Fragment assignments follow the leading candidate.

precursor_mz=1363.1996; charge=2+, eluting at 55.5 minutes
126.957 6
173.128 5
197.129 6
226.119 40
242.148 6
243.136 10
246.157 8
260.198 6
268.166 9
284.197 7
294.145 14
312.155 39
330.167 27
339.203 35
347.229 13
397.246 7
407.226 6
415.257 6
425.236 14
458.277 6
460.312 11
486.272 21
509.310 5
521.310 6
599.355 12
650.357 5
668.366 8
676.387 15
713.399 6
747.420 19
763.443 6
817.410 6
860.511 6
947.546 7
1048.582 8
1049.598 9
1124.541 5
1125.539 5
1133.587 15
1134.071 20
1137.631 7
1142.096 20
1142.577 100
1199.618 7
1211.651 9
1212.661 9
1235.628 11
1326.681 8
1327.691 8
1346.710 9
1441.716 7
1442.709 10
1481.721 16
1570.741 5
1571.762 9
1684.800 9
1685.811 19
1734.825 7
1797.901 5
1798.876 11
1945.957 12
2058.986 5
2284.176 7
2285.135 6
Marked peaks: 260.198 = y2+ +LK | 347.229 = y3+ +S | 460.312 = y4+ +L | 676.387 = y6+ +SE | 747.420 = y7+ +A | 860.511 = y8+ +L | 947.546 = y9+ +S | 1048.582 = y10+ +T | 1211.651 = y11+ +Y | 1326.681 = y12+ +D | 1441.716 = y13+ +D | 1570.741 = y14+ +E | 1684.800 = y15+ +N | 1797.901 = y16+ +L | 243.136 = b2+ +EL | 330.167 = b3+ +S | 668.366 = b6+ +IPQ | 312.155 = b3-H2O+ | 425.236 = b4-H2O+ | 650.357 = b6-H2O+ | 763.443 = b7-H2O+ | 1137.631 = b10-H2O+ | 339.203 = internal IPQ | 486.272 = internal PQLF | 599.355 = internal PQLFL | 713.399 = internal PQLFLN | 1212.661 = y11+ isotope | 1327.691 = y12+ isotope | 1442.709 = y13+ isotope
Candidate peptides:
#1 ELSIPQLFLNEDDYTSLASELSLK: 99%
Formula: C122H193N27O43
Monoisotopic mass: 2724.3746 Da
Explained intensity: 44%
Bonds covered: 17 of 23
Protein: Aminopeptidase N (Celly_0857, F0RD02)
Position in protein: 680-703
Species: Cellulophaga lytica
Neutral mass: 2724.385 Da

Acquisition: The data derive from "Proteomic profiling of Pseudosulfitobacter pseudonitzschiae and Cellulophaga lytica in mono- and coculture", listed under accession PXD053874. The study's record names Cellulophaga lytica and Pseudosulfitobacter pseudonitzschiae. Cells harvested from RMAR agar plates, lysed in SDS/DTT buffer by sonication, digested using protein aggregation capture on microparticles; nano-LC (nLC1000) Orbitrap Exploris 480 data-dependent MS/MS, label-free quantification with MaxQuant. Recorded for this sample: material: cells from agar colonies; medium: RMAR agar (1.2% agar). The digest was prepared with trypsin. Instrument used: Orbitrap Exploris 480. Fragmentation used: HCD.